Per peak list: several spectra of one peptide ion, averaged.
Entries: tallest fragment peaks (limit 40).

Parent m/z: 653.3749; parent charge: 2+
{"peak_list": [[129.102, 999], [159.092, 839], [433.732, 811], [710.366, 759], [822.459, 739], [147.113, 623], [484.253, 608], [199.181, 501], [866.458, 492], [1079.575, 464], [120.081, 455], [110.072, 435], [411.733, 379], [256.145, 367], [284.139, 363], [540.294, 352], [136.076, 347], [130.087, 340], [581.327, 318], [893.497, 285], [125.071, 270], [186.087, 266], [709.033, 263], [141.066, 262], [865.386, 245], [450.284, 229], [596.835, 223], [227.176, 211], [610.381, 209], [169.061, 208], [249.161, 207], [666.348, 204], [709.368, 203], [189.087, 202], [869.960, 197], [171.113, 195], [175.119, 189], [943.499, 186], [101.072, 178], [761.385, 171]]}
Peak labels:
175.12 y1 +R
610.38 y5
822.46 y7 +PD
411.73 y7++
893.50 y8 +A
1079.58 y9 +W
540.29 y9++
596.84 y10++ +I
227.18 b2 +II
199.18 a2
110.07 imm(H)
159.09 imm(W)
Best hit: IIWAPDKHLGR (prob. 0.99)
PTMs: none | Monoisotopic mass: 1304.7353 Da | Intensity explained: 33% | Backbone bonds with an ion: 6 of 10 | From protein: Quinolinate synthase (nadA, P11458) | Protein's organism: Escherichia coli | Order not fixed by the main ion series: P5-D6, K7-G10

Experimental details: The material is from Escherichia coli. Ion dissociation was performed by HCD.